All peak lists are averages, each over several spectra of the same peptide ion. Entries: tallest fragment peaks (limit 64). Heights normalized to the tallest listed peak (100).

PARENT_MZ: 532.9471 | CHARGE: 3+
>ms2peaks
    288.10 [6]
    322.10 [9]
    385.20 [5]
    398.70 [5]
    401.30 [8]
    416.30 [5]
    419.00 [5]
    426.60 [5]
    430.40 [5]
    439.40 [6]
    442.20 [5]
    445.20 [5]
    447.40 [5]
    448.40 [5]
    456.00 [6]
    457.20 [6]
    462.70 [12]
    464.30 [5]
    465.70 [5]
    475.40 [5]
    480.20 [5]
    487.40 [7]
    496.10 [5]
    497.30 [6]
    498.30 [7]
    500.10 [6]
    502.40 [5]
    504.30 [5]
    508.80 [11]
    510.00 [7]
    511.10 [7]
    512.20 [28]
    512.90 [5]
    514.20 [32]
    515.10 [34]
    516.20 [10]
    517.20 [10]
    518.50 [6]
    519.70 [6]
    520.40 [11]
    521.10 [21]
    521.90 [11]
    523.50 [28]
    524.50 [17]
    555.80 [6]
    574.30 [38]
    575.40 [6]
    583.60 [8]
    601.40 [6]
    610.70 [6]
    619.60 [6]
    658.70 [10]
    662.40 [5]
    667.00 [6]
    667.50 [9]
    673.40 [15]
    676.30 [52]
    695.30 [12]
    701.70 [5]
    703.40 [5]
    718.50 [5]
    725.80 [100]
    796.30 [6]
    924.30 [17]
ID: FPSSTFEQVSQLVK [99%]
Theoretical neutral mass: 1595.8195 Da | Taxon: Rattus norvegicus
Identified fragments: 487.40: y4, 574.30: y5, 673.40: y6, 520.40: b5, 796.30: b7, 924.30: b8, 462.70: b8^2, 512.20: b9^2, 676.30: b12^2, 401.30: y7^2 or b4-H2O, 667.50: b6 or b12-H2O^2, 725.80: b13^2 or y13^2, 575.40: y5 iso1

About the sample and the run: Material from Rattus norvegicus was analysed. Peptides were fragmented with CID. MS2 resolution: low (0.5 m/z tolerance).